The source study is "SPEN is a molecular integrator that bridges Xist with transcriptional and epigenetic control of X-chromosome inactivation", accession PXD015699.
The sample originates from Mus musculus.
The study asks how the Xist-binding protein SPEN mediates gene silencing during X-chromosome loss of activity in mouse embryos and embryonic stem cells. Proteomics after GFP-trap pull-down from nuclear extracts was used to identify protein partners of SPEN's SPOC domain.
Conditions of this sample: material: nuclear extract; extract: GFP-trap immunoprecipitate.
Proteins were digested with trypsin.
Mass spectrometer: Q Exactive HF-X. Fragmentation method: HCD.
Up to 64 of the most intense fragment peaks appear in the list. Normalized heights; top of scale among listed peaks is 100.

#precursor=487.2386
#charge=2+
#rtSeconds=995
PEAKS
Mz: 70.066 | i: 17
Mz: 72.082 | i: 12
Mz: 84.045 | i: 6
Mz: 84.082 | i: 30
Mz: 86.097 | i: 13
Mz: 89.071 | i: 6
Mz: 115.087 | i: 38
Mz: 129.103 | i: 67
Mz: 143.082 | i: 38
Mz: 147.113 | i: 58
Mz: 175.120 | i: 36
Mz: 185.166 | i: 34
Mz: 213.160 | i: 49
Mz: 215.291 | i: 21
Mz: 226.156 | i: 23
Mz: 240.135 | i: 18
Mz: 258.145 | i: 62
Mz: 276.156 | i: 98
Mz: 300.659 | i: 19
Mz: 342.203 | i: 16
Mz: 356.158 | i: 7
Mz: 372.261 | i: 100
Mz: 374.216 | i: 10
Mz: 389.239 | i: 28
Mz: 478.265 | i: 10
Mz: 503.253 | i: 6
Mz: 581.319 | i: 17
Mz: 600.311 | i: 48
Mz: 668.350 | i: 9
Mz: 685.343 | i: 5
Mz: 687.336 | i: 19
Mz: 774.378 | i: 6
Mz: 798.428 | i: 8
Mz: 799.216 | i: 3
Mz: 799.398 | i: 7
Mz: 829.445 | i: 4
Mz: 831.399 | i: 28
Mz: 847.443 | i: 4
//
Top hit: AAGSSPEAGAR, probability 99%
Modifications: none
Chemical formula: C38H64N14O16
Calculated monoisotopic mass: 972.4625 Da
Error: +0.2 ppm
Bond coverage: 7 of 10
Protein: Disintegrin and metalloproteinase domain-containing protein 19 (Adam19, O35674)
Location: 816-826
Organism: Mus musculus
Residues whose order the peaks leave open: A8-A10
Ions assigned: y6 = 600.311, a2 = 115.087, b2 = 143.082, y1 = 175.120, y9 = 831.399, y7 = 687.336, y6 2+ = 300.659, P immonium = 70.066, y4 = 374.216, b5-H2O = 356.158, y5 = 503.253, y8 = 774.378, E-H2O immonium = 84.045